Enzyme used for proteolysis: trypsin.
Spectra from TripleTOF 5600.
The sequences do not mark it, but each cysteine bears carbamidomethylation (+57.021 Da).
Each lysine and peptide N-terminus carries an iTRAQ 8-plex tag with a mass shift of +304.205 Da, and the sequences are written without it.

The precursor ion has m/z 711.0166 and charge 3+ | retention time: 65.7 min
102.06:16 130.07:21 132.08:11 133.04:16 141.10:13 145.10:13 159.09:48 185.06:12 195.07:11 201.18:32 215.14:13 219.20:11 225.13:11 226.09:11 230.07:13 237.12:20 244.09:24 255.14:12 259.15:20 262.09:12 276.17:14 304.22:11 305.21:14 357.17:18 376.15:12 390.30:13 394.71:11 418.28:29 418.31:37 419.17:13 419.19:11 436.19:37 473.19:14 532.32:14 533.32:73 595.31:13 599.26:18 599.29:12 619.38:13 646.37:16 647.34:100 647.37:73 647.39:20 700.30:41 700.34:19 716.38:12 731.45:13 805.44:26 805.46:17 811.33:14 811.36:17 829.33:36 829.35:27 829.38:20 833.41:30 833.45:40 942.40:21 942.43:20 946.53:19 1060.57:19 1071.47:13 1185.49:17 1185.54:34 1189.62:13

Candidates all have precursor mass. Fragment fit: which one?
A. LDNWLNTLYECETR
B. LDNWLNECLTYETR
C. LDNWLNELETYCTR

The answer is C.

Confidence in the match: near certain
Marked peaks:
- 276.17: y2
- 436.19: y3
- 599.26: y4
- 700.30: y5
- 829.35: y6
- 942.43: y7
- 1071.47: y8
- 1185.54: y9
- 533.32: b2
- 647.37: b3
- 833.45: b4
- 946.53: b5
- 1060.57: b6
- 1189.62: b7
- 419.17: y3-NH3
- 811.33: y6-H2O
- 390.30: a1
- 619.38: a3
- 805.46: a4
- 357.17: internal LNE
- 159.09: immonium W